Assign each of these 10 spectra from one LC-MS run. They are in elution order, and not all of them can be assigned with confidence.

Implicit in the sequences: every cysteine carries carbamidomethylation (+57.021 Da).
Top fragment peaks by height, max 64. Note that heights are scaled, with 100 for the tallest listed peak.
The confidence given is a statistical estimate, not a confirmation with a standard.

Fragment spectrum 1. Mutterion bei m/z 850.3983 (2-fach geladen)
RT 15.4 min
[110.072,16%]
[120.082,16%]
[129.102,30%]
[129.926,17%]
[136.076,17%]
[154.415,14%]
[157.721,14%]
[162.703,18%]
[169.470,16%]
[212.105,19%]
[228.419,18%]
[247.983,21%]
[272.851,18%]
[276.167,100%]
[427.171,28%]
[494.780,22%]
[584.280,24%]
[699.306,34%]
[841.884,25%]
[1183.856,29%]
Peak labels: 276.167 y2, 699.306 b6, 841.884 parent-NH3(2+), 584.280 b5
Proposed peptides:
1. RPSQDDVEAAPEETR | 60%

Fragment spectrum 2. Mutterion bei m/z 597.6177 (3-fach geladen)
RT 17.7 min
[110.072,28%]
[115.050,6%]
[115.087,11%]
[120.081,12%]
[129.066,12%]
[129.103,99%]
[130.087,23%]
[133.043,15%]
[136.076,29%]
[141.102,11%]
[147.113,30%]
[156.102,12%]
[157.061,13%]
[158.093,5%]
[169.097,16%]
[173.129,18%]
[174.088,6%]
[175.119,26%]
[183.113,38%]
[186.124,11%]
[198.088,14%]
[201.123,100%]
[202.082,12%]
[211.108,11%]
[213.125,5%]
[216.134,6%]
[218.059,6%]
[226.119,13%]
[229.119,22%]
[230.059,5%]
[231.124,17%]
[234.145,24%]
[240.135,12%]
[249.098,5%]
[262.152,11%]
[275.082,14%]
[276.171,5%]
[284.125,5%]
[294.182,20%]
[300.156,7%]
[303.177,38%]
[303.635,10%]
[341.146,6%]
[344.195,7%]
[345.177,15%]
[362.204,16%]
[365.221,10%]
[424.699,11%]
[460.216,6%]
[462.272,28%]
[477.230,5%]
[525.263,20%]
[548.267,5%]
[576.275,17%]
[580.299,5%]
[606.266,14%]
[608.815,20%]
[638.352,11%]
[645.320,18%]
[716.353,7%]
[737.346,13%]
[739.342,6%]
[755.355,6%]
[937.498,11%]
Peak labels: 129.103 y1-H2O, 183.113 y3(2+), 147.113 y1, 110.072 immonium H, 462.272 y4, 130.087 y1-NH3, 294.182 y2, 608.815 y13(2+), 133.043 immonium C(cam), 120.081 immonium F, 202.082 b2, 365.221 y3, 174.088 a2, 276.171 y2-H2O
Proposed peptides:
1. NSCNVGGGGGGFKHPAFK | 90%
Modified residues: only the fixed ones
Mass error: -0.3 ppm
Explained intensity: 33%
Organism: Homo sapiens

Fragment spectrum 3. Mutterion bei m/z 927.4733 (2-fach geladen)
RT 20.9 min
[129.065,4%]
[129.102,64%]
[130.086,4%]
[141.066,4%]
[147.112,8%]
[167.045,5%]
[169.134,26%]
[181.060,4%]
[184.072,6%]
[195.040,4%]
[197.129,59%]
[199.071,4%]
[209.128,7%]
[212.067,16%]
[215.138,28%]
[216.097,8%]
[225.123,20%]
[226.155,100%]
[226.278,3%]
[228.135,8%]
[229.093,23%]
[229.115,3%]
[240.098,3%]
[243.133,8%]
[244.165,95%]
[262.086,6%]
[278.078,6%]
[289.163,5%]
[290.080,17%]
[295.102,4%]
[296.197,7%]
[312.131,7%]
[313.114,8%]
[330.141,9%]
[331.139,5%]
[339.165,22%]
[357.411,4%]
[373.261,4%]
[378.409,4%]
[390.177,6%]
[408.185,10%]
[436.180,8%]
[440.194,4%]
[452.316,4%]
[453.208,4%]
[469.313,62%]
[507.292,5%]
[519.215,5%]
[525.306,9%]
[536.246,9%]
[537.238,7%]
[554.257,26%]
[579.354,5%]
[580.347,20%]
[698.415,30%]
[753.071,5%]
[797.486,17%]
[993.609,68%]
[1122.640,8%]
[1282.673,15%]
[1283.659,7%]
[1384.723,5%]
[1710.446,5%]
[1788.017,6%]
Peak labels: 226.155 y2-H2O, 244.165 y2, 993.609 y9, 129.102 y1-H2O, 469.313 y4, 197.129 PV internal, 698.415 y6, 215.138 a2, 169.134 PV-CO internal, 554.257 b5-H2O, 229.093 NN internal, 339.165 b3-H2O, 580.347 y5-NH3, 225.123 b2-H2O, 797.486 y7, 290.080 CE internal, 1282.673 y11, 330.141 NNT internal, 1122.640 y10, 216.097 NT internal, 147.112 y1, 243.133 b2, 228.135 LN internal, 296.197 PVV internal, 312.131 NNT-H2O internal, 262.086 TC internal, 453.208 b4-H2O, 130.086 y1-NH3
Proposed peptides:
1. ELNNTCEPVVTQPKPK | 99%
Modified residues: only the fixed ones
Mass error: -1.8 ppm
Explained intensity: 79%
Organism: Homo sapiens

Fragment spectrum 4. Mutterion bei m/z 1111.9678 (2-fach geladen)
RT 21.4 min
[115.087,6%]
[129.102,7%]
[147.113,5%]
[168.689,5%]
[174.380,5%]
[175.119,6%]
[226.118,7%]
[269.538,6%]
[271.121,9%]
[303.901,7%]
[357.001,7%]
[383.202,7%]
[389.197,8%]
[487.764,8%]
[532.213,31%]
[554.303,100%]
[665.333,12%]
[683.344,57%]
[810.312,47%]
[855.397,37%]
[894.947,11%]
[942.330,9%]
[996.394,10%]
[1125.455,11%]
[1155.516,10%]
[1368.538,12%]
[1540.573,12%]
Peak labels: 554.303 y5, 683.344 y6, 810.312 b6, 855.397 y8, 532.213 b4, 1540.573 b13, 1368.538 b11, 665.333 y6-H2O, 1125.455 b9, 996.394 b8, 271.121 b2-NH3, 389.197 a3, 383.202 y3-NH3, 226.118 PQ internal, 175.119 y1
Proposed peptides:
1. MREDYDSVEQDGDEPGPQR | 90%
Modified residues: none
Mass error: +1.3 ppm
Explained intensity: 81%
Organism: Homo sapiens

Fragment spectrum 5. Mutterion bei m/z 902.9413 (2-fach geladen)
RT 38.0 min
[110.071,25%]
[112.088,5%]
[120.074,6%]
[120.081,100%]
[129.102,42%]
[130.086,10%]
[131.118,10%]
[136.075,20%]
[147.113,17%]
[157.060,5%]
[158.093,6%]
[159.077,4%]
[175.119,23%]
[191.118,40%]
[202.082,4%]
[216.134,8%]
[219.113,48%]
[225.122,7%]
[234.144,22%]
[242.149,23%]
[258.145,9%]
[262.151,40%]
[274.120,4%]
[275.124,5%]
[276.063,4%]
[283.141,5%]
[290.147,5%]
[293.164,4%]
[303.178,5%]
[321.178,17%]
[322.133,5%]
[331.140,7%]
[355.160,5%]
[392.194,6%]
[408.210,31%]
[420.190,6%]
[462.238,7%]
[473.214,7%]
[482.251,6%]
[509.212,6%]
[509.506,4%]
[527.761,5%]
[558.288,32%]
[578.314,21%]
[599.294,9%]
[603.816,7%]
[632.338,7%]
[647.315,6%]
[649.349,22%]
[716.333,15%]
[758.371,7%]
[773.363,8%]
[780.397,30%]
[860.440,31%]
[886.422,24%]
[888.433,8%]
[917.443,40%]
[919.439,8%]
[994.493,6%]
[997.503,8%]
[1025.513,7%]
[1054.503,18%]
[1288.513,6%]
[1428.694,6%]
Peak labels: 120.081 immonium F, 219.113 b2, 129.102 y1-H2O, 262.151 a3, 191.118 a2, 917.443 y9, 860.440 a9, 408.210 y4, 780.397 y8, 110.071 immonium H, 242.149 AGL internal, 649.349 y7, 234.144 y2, 578.314 y6, 1054.503 y10, 321.178 y3, 147.113 y1, 130.086 y1-NH3, 258.145 GLS internal, 997.503 a10, 888.433 b9, 216.134 y2-H2O, 1025.513 b10, 473.214 b6-H2O, 758.371 y15(2+), 1428.694 y14, 275.124 HH internal, 527.761 y10(2+), 290.147 b3, 159.077 AS internal, 202.082 SGG internal
Proposed peptides:
1. FAASGGFLHHMAGLSSSK | 99%
Modified residues: none
Mass error: -2.5 ppm
Explained intensity: 70%
Organism: Homo sapiens

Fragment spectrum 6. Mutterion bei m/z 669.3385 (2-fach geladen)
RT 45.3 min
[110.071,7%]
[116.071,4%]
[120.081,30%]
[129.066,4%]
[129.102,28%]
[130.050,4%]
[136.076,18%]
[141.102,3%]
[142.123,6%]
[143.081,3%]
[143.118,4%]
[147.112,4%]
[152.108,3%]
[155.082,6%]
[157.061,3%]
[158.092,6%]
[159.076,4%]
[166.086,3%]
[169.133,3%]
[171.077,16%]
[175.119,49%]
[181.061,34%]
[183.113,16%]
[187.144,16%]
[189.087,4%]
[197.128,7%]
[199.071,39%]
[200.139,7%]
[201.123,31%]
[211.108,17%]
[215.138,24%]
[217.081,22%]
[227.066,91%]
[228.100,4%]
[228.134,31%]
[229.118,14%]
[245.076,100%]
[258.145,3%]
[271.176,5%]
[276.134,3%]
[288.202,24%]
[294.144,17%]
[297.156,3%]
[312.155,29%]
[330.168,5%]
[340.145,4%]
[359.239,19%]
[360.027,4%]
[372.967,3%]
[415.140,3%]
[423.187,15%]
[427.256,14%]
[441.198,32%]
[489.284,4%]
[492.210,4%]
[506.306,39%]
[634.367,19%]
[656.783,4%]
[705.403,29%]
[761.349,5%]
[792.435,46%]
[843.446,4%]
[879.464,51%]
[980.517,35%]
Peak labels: 245.076 b2, 227.066 b2-H2O, 879.464 y8, 175.119 y1, 792.435 y7, 506.306 y4, 980.517 y9, 441.198 b4-H2O, 201.123 DI-CO internal, 120.081 immonium F, 705.403 y6, 288.202 y2, 215.138 IT internal, 217.081 a2, 359.239 y3, 634.367 y5, 187.144 IT-CO internal, 171.077 TS-H2O internal, 229.118 DI internal, 197.128 IT-H2O internal, 158.092 y1-NH3, 330.168 a3, 271.176 y2-NH3, 189.087 TS internal, 340.145 b3-H2O, 159.076 SA internal, 489.284 y4-NH3, 276.134 QF internal
Proposed peptides:
1. EDITSSAQFALR | 99%
Modified residues: none
Mass error: +0.1 ppm
Explained intensity: 67%
Organism: Homo sapiens

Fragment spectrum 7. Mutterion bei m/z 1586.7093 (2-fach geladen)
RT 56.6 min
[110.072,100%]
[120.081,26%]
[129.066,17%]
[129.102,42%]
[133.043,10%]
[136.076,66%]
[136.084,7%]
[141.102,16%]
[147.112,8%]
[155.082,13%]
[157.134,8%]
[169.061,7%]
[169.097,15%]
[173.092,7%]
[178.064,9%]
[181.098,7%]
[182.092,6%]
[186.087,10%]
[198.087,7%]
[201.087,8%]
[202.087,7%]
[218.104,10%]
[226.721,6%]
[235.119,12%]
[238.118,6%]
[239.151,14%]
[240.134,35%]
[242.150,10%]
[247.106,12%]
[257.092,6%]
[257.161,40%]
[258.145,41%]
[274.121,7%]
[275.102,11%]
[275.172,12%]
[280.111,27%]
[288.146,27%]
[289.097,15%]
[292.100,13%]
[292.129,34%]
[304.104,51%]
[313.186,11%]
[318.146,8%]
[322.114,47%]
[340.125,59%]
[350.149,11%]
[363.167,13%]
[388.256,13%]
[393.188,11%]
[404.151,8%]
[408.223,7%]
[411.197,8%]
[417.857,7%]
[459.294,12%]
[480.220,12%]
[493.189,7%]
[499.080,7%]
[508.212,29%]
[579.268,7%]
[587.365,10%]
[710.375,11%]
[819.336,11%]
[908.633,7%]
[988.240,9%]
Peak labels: 110.072 immonium H, 136.076 immonium Y, 340.125 b3, 322.114 b3-H2O, 129.102 y1-H2O, 258.145 y2-NH3, 257.161 y2-H2O, 240.134 PAA internal, 508.212 b5, 120.081 immonium F, 363.167 YQA internal, 388.256 y3, 275.172 y2, 459.294 y4, 480.220 a5, 393.188 SHPA internal, 313.186 QAI internal, 819.336 b10-H2O, 133.043 immonium C(cam), 186.087 AGG internal, 147.112 y1, 411.197 PAAGGG internal, 493.189 CFGQ internal
Proposed peptides:
1. DSHPAAGGGSVLCFGQCQYTAEEYQAIQK | 60%

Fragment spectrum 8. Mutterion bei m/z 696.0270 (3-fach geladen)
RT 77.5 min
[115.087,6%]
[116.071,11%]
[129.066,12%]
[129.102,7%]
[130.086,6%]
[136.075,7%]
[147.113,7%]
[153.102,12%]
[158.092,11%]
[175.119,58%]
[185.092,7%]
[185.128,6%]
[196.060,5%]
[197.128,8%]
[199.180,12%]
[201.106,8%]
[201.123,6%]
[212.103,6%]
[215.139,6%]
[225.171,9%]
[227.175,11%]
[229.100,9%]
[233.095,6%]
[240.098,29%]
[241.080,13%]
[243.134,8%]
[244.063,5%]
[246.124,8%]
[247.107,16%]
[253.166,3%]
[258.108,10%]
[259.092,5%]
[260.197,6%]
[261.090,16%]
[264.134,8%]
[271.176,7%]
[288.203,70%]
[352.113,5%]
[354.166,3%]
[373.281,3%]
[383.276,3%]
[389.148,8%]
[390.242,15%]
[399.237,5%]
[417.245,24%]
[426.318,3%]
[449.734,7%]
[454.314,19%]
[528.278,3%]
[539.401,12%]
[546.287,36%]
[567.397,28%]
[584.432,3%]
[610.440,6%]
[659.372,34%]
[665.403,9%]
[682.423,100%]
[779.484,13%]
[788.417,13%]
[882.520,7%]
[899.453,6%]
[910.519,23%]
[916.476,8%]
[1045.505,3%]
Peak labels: 682.423 b6, 288.203 y2, 175.119 y1, 546.287 y4, 659.372 y5, 240.098 EQ-H2O internal, 567.397 b5, 417.245 y3, 910.519 b8, 454.314 b4, 261.090 ME internal, 390.242 b7(2+), 241.080 EE-H2O internal, 779.484 b7, 788.417 y6, 539.401 a5, 199.180 LL-CO internal, 227.175 LL internal, 158.092 y1-NH3, 258.108 EQ internal, 665.403 b6-NH3, 229.100 PM internal, 916.476 y7, 201.106 PM-CO internal, 389.148 MEQ internal, 243.134 EI internal, 271.176 y2-NH3, 882.520 a8, 449.734 y7-H2O(2+), 215.139 EI-CO internal, 233.095 ME-CO internal, 899.453 y7-NH3, 185.128 LA internal, 259.092 EE internal, 399.237 y3-H2O, 528.278 y4-H2O, 426.318 a4, 1045.505 y8, 253.166 b2-NH3, 383.276 b3
Proposed peptides:
1. RLLALDPMMEQEIEEIR | 99%
Modified residues: none
Mass error: -0.3 ppm
Explained intensity: 79%
Organism: Homo sapiens

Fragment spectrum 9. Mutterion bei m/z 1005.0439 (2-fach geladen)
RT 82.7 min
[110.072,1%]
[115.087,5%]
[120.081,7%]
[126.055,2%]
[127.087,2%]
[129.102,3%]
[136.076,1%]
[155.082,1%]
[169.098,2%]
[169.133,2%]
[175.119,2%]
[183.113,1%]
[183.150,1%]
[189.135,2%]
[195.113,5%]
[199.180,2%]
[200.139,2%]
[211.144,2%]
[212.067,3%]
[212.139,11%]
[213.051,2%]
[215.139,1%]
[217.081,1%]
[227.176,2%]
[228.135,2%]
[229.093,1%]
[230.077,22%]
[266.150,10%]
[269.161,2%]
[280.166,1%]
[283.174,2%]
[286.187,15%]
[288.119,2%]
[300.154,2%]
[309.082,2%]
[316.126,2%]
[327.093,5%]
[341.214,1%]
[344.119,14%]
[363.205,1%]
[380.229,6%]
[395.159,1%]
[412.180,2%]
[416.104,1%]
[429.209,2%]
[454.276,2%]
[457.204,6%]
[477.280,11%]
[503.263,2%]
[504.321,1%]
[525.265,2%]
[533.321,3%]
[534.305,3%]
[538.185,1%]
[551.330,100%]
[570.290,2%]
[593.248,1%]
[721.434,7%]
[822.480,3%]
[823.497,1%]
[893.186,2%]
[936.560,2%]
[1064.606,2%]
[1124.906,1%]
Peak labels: 551.330 b5, 534.305 b5-NH3, 533.321 b5-H2O, 454.276 b4, 175.119 y1, 136.076 immonium Y, 183.113 b2-H2O, 110.072 immonium H
Proposed peptides:
1. ISRPPTSVGHYKM(+15.99)VKHR | 60%

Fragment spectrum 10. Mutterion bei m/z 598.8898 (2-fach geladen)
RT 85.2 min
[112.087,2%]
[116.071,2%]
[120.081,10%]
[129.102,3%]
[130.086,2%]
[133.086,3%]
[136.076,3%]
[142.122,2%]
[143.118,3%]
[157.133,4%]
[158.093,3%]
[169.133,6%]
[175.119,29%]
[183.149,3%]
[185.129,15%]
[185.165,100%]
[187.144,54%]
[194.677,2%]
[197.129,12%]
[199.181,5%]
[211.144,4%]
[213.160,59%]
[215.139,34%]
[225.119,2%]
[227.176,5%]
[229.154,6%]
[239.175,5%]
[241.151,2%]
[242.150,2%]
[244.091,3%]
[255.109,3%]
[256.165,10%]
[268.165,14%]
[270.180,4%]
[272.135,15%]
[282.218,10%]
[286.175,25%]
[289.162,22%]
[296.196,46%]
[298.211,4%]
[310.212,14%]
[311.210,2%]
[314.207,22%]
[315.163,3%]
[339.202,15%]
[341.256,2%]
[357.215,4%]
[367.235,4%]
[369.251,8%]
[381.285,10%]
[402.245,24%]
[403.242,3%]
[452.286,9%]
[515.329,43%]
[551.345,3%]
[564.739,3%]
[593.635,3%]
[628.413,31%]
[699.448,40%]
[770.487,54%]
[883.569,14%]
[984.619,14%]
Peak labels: 185.165 a2, 213.160 b2, 770.487 y7, 187.144 LT-CO internal, 296.196 b3-H2O, 515.329 y4, 699.448 y6, 215.139 LT internal, 628.413 y5, 175.119 y1, 286.175 TLA internal, 402.245 y3, 289.162 y2, 314.207 b3, 185.129 LA internal, 272.135 y2-NH3, 984.619 y9, 883.569 y8, 268.165 TLA-H2O internal, 197.129 LT-H2O internal, 256.165 LAA internal, 369.251 LAAL internal, 227.176 LL internal, 199.181 LL-CO internal, 298.211 ALL internal, 357.215 TLAA internal, 157.133 LA-CO internal, 158.093 y1-NH3, 112.087 immonium R-NH3
Proposed peptides:
1. VLTLAALLLNR | 99%
Modified residues: none
Mass error: -0.2 ppm
Explained intensity: 83%
Organism: Homo sapiens

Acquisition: In terms of species, the sample is from Homo sapiens. Recorded for this sample: strain: HEK293T; material: cells; genotype: control shRNA; treatment: RAD52-FLAG bait; extract: anti-FLAG immunoprecipitation. Digestion of the proteins employed trypsin. Acquired on Q Exactive with HCD.